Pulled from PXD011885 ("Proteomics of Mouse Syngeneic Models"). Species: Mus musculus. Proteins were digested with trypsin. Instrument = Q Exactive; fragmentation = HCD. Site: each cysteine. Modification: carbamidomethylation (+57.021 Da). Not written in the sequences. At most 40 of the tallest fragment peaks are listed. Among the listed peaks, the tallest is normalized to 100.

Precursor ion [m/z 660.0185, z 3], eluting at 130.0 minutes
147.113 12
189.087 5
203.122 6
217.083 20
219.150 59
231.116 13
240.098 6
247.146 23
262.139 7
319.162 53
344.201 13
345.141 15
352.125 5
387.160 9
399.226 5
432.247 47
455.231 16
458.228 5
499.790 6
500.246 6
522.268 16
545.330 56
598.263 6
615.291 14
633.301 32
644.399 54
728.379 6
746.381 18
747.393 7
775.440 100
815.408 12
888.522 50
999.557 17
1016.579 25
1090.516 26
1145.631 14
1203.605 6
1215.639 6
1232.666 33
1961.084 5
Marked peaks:
147.113 y1 +K
262.139 y2 +D
319.162 y3 +G
432.247 y4 +L
545.330 y5 +L
644.399 y6 +V
775.440 y7 +M
888.522 y8 +I
1016.579 y9 +Q
1145.631 y10 +E
1232.666 y11 +S
247.146 b2 +FV
633.301 b7
746.381 b8 +I
1090.516 b11 +SEQ
1203.605 b12 +I
999.557 y9-NH3
499.790 y9-H2O 2+
1215.639 y11-NH3
615.291 b7-H2O
728.379 b8-H2O
815.408 b9-H2O
219.150 a2
189.087 int(SE-CO)
203.122 int(MV-CO)
217.083 int(SE)
231.116 int(MV)
344.201 int(IMV)
345.141 int(SEQ)
399.226 int(LLGD)
458.228 int(QISE)
Peptide: FVGGSGQISEQIMVLLGDK
Confidence: almost certain, 99%
Mods: none; Chemical formula: C87H144N22O28S; Precursor error: +4.8 ppm; Backbone bonds with an ion: 13 of 18; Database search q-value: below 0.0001; Species: Mus musculus; Neutral mass: 1977.034 Da